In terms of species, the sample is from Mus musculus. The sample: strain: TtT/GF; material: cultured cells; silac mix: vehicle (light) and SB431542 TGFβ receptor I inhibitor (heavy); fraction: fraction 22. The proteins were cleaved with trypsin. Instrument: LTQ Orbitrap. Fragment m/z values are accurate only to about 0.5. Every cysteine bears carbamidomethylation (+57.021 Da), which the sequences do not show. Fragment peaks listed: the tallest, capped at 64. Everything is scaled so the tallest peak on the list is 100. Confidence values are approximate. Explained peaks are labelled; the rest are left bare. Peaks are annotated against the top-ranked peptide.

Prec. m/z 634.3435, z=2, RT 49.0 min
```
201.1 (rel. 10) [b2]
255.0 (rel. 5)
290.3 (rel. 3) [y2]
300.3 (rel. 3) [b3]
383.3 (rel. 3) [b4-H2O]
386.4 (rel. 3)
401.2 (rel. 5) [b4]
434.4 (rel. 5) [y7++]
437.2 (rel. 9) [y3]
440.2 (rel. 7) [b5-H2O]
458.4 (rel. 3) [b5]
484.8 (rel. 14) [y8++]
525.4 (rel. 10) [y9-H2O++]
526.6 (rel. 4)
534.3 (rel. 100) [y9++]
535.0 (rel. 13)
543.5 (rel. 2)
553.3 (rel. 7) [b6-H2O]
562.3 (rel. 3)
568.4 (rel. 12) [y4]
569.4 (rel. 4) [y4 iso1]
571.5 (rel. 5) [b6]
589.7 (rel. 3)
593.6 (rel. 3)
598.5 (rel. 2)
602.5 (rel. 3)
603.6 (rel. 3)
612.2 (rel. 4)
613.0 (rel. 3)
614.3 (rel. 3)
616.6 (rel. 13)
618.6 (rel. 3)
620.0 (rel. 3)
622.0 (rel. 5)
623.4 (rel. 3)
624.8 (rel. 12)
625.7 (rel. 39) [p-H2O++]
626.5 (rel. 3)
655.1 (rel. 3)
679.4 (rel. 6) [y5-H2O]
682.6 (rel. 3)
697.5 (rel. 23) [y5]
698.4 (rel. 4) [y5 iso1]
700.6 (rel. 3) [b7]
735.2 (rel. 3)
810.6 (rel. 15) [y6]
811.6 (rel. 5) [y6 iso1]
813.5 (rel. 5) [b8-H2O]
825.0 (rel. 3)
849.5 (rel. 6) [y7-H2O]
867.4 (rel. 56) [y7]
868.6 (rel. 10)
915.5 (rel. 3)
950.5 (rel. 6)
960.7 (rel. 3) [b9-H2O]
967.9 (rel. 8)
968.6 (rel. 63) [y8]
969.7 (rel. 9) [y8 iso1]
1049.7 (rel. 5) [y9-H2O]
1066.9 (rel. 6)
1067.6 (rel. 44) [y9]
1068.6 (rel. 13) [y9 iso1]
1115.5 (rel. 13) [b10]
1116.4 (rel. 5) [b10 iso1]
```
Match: TVVTGIEMFHK[+6.0201] 99%
Mods: a heavy SILAC label on K11
Formula: C51[13C]6H92N14O16S
Theoretical neutral mass: 1266.6738 Da
Precursor mass error: -1.0 ppm
Bonds covered: 9 of 10
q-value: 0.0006
Species: Mus musculus
Residues whose order the peaks leave open: T1-V2